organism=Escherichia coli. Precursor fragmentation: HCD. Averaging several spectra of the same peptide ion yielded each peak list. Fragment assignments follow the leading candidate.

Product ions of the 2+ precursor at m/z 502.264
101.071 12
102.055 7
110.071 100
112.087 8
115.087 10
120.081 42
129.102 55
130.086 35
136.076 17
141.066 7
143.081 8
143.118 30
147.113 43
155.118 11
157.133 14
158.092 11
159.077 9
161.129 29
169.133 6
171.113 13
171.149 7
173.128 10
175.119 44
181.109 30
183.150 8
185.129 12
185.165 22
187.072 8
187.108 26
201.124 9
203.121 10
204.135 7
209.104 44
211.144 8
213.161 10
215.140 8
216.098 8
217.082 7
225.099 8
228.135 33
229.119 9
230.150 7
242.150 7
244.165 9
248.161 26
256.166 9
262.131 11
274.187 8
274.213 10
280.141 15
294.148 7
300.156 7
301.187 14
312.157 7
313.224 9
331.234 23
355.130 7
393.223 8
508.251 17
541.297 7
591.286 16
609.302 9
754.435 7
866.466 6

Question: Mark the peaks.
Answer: 147.113 [y(1)], 248.161 [y(2)], 866.466 [y(8)], 209.104 [b(2)], 280.141 [b(3)], 393.223 [b(4)], 508.251 [b(5)], 609.302 [b(6)], 129.102 [y(1)-H2O], 130.086 [y(1)-NH3], 230.150 [y(2)-H2O], 262.131 [b(3)-H2O], 591.286 [b(6)-H2O], 181.109 [a(2)], 256.166 [AAI internal], 300.156 [AID internal], 110.071 [immonium H], 120.081 [immonium F]

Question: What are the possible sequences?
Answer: HAAIDTFTK (99%)